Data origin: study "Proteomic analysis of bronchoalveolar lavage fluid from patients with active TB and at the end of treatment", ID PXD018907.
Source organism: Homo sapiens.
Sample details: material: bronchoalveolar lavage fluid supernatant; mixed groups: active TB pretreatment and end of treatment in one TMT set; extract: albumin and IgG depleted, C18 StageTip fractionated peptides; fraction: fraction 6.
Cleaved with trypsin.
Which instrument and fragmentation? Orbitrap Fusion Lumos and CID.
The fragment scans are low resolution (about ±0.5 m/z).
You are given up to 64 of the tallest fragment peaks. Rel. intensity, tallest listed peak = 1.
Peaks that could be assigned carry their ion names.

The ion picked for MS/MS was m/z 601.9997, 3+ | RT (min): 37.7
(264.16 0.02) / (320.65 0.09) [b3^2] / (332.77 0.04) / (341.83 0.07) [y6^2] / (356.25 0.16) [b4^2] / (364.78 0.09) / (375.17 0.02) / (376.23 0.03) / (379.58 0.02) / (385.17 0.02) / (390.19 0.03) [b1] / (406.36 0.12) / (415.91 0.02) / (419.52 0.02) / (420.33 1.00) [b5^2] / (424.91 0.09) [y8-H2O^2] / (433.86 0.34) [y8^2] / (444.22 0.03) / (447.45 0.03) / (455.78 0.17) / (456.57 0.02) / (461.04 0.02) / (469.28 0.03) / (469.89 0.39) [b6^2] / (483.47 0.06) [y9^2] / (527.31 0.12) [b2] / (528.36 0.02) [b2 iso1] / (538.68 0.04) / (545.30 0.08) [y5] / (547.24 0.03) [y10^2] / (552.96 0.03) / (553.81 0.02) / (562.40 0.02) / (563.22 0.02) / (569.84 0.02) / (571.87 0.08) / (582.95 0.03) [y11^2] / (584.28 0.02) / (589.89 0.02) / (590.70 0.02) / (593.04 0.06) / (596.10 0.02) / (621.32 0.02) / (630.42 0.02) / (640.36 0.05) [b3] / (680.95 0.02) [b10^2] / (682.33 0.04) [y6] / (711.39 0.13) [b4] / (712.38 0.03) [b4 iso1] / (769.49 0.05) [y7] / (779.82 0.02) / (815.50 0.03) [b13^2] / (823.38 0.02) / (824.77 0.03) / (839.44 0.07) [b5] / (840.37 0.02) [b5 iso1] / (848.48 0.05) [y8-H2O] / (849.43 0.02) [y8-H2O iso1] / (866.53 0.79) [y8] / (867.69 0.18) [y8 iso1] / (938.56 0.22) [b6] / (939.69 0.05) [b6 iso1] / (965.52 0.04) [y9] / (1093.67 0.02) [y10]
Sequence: (tmt)-C(cam)HLAQVPSHTVVAR (prob. 0.99)
Mods: a TMT 6/10/11-plex tag on the N-terminus and carbamidomethylation on C1
Molecular formula: C75[13C]4H131N24[15N]O21S
Calculated monoisotopic mass: 1802.9777 Da
Mass error: -0.2 ppm
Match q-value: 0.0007
Protein: Serotransferrin (TF, P02787)
Residues: 260-273
Species: Homo sapiens